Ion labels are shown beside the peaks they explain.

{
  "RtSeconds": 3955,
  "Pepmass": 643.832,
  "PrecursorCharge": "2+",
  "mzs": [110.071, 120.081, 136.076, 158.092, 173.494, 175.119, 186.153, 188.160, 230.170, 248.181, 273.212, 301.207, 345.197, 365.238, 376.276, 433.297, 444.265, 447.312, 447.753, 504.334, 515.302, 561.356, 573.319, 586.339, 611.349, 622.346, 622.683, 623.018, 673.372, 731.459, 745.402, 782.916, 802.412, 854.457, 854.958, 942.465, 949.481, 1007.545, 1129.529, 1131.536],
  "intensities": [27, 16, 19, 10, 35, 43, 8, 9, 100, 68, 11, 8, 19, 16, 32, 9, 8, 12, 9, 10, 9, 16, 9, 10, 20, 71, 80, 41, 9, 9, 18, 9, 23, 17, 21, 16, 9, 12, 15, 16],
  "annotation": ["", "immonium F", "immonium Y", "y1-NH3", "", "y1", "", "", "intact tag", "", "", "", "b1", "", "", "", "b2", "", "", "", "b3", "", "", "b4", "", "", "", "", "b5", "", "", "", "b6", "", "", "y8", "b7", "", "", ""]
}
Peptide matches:
1. [TMT6plex]-DVAASEFYR | confident
Modified residues: a TMT 6/10/11-plex tag on the N-terminus | Molecular formula: C55[13C]4H88N13[15N]O18 | Theoretical neutral mass: 1285.6506 Da | Share of listed intensity explained: 32% | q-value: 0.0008 | Neutral mass: 1285.649 Da | Order taken from the database: none

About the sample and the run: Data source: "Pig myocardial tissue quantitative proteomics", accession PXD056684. The specimen is from Sus scrofa domesticus. Myocardial proteins were digested with trypsin on 30K filters and labelled with TMT10plex. Peptides were separated on a 50 cm C18 nano-column with a 300 min gradient and analysed on an Orbitrap Fusion by DDA with HCD fragmentation. Proteolysis was carried out with trypsin. Acquisition: HCD on Orbitrap Fusion.